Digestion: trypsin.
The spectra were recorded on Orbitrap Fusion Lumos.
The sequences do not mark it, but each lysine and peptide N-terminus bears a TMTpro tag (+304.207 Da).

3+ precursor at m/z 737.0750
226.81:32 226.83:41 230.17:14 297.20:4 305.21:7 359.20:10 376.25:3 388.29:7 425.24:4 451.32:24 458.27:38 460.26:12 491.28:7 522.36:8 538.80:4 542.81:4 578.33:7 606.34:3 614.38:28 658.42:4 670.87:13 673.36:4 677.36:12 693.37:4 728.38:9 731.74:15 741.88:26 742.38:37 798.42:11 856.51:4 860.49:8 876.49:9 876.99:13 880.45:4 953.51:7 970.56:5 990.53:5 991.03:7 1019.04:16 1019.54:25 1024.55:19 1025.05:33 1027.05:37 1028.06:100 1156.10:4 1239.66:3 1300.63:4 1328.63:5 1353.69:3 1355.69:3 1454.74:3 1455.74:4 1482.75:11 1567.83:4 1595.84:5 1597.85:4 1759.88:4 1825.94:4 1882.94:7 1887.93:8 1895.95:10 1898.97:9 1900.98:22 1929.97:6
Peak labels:
mz,ion
451.32,y1
614.38,y2
856.51,y4
970.56,y5
538.80,b7 2+
1239.66,b8
1353.69,b9
677.36,b9 2+
1482.75,b10
741.88,b10 2+
1595.84,b11
798.42,b11 2+
658.42,b3-NH3
305.21,intact tag
742.38,b10 2+ isotope
Proposed peptide: TLRENGTYNEIYK (99%)
Modified residues: only the fixed ones; Molecular formula: C86[13C]14H159N21[15N]4O30; Matched intensity: 23%; Bond coverage: 6 of 12; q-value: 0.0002; Residues whose order the peaks leave open: T1-T7